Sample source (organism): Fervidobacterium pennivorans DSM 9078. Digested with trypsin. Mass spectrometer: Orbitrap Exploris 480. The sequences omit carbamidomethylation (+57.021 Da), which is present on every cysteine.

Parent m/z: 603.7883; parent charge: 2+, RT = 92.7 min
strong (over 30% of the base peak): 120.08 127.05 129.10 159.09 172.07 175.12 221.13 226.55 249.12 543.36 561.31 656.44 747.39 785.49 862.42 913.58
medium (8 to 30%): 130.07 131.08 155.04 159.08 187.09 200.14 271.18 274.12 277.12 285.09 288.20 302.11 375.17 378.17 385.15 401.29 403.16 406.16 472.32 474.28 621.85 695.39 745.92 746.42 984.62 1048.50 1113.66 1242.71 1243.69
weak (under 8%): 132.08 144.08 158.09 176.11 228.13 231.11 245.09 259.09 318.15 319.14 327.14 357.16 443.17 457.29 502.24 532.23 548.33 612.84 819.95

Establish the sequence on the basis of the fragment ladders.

The precursor m/z of 603.7883 at charge 2+ translates to a neutral mass of 1205.562 Da.

y series, read from the C-terminus, beginning at water plus a proton (19.018):
y1 175.12: +156.10 = R
y2 288.20: +113.08 = L/I
y3 474.28: +186.08 = W
y4 561.31: +87.03 = S
y5 747.39: +186.08 = W
y6 862.42: +115.03 = D
y7 1048.50: +186.08 = W
Mass difference, last y ion to MH+: 158.07 = possibly A + S, or G + T

Putting the steps together: [gap 158.07]WDWSWLR. This is not a full sequence. Each L may be isoleucine.

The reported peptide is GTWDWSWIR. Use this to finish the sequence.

- GT: calculated 158.069, observed 158.07
Whole peptide: calculated 1205.562 Da, measured 1205.562.

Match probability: 0.99
Fragment assignments: 175.12 y1, 288.20 y2, 474.28 y3, 561.31 y4, 747.39 y5, 862.42 y6, 1048.50 y7, 159.08 b2, 158.09 y1-NH3, 271.18 y2-NH3, 327.14 b3-H2O, 131.08 a2, 385.15 TWD-H2O internal, 403.16 TWD internal, 159.09 W immonium